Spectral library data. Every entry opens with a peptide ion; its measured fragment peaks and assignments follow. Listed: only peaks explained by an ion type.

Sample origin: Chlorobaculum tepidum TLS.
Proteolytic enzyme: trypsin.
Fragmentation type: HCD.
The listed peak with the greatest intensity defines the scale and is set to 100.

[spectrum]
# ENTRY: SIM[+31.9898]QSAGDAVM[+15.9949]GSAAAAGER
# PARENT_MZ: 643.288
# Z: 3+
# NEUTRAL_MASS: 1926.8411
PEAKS
peak(187.072, 4) <int. DA>
peak(198.087, 4) <int. QS-H2O>
peak(201.123, 19) <b2>
peak(205.064, 13) <int. M[+15.9949]G>
peak(216.098, 4) <int. QS>
peak(244.093, 7) <int. AGD>
peak(247.111, 5) <int. VM[+15.9949]>
peak(287.136, 4) <y2-NH3>
peak(292.096, 31) <int. M[+31.9898]Q>
peak(315.131, 4) <int. AGDA>
peak(331.126, 3) <int. SAGD>
peak(361.118, 7) <int. M[+31.9898]QS-H2O>
peak(361.184, 14) <y3>
peak(364.155, 18) <b3>
peak(379.128, 6) <int. M[+31.9898]QS>
peak(432.220, 24) <y4>
peak(436.714, 6) <y10-CH4SO(2+)>
peak(450.165, 3) <int. M[+31.9898]QSA>
peak(459.709, 6) <y10-H2O(2+)>
peak(468.714, 7) <y10(2+)>
peak(492.211, 3) <b4>
peak(503.258, 37) <y5>
peak(561.233, 7) <b5-H2O>
peak(574.295, 51) <y6>
peak(579.245, 5) <b5>
peak(632.271, 4) <b6-H2O>
peak(645.332, 37) <y7>
peak(650.283, 5) <b6>
peak(714.350, 5) <y8-H2O>
peak(732.364, 23) <y8>
peak(771.374, 9) <y9-H2O>
peak(789.385, 100) <y9>
peak(804.318, 5) <b8-H2O>
peak(822.330, 13) <b8>
peak(872.422, 46) <y10-CH4SO>
peak(875.357, 12) <b9-H2O>
peak(893.368, 16) <b9>
peak(918.409, 5) <y10-H2O>
peak(936.421, 46) <y10>
peak(971.487, 5) <y11-CH4SO>
peak(992.435, 5) <b10>
peak(1035.490, 6) <y11>
peak(1106.522, 3) <y12>
peak(1278.577, 4) <y14>
Assignment confidence: very likely, 90%

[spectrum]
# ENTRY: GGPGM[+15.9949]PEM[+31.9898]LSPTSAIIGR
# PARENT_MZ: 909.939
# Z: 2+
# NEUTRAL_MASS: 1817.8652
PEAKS
peak(194.093, 2) <b3-H2O>
peak(212.103, 3) <b3>
peak(227.103, 3) <int. PE>
peak(232.140, 8) <y2>
peak(269.124, 4) <b4>
peak(302.117, 11) <int. PGM[+15.9949]>
peak(345.224, 4) <y3>
peak(352.162, 44) <b5-CH4SO>
peak(357.177, 2) <int. PTSA>
peak(390.134, 9) <int. PEM[+31.9898]>
peak(398.152, 2) <b5-H2O>
peak(416.161, 7) <b5>
peak(449.213, 2) <b6-CH4SO>
peak(458.308, 3) <y4>
peak(470.263, 2) <int. PTSAI>
peak(503.217, 3) <int. PEM[+31.9898]L>
peak(590.250, 3) <int. PEM[+31.9898]LS>
peak(616.376, 2) <y6>
peak(693.357, 2) <y13-H2O(2+)>
peak(702.364, 5) <y13(2+)>
peak(814.479, 24) <y8>
peak(820.919, 6) <y16-CH4SO(2+)>
peak(852.916, 4) <y16(2+)>
peak(877.939, 5) <p-CH4SO(2+)>
peak(901.511, 25) <y9>
peak(1014.595, 10) <y10>
peak(1177.626, 15) <y11>
peak(1306.668, 6) <y12>
peak(1385.716, 5) <y13-H2O>
peak(1403.720, 100) <y13>
peak(1543.779, 6) <y15-CH4SO>
Assignment confidence: very likely, 90%